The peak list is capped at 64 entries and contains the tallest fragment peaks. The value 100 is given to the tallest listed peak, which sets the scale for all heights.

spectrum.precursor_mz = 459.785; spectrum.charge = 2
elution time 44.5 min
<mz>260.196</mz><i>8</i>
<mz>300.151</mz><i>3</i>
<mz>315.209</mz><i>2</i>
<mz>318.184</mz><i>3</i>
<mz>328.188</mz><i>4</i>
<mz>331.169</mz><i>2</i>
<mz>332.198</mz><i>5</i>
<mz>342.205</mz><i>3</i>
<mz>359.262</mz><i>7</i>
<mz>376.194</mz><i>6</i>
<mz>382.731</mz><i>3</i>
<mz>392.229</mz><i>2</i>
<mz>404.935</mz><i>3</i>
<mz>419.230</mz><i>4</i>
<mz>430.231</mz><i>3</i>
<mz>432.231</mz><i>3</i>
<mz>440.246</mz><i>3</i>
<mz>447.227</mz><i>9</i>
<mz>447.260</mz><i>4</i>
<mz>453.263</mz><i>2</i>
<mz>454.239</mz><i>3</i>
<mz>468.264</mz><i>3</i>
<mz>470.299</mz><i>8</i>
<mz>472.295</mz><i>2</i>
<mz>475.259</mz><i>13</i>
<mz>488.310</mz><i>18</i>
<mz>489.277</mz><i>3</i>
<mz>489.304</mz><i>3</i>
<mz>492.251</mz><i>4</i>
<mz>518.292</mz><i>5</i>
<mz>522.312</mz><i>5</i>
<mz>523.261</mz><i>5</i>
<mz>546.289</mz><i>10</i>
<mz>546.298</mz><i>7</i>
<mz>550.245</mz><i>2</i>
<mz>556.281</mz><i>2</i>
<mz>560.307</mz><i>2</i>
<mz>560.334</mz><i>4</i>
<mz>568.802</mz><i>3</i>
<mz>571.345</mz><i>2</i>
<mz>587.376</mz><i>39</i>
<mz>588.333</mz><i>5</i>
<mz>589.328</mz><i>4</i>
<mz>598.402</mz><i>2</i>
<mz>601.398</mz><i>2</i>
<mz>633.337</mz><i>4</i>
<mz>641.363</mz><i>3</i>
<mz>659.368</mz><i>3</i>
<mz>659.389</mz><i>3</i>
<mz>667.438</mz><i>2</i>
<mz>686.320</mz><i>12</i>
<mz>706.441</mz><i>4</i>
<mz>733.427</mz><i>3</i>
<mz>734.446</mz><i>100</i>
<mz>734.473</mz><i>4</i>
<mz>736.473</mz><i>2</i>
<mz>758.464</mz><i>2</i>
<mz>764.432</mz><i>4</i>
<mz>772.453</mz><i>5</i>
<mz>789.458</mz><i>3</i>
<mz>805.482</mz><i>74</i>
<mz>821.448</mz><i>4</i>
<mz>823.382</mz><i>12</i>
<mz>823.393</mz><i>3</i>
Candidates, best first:
1) LAFVEVLK (confident)
Modified residues: none | Theoretical neutral mass: 917.5586 Da | Intensity explained: 59% | Protein match: Type VI secretion system contractile sheath small subunit (D1632_14275, A0A3M7L9U4) | Position in protein: 167-174 | Species: Chryseobacterium nematophagum | Observed mass: 917.555 Da
Peak labels:
260.196  y2
318.184  int. AFV
328.188  int. VEV
332.198  b3
342.205  int. EVL
359.262  y3
470.299  y4-18
488.310  y4
560.307  b5
587.376  y5
641.363  b6-18
659.368  b6
734.446  y6
772.453  b7
805.482  y7

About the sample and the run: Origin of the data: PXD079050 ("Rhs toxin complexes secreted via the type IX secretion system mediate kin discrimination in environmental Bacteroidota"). The sample material stems from Chryseobacterium nematophagum. Sample details: material: culture supernatant (secreted proteins); time: overnight culture; extract: TCA precipitation. The protease used was trypsin. The spectra were recorded on timsTOF HT.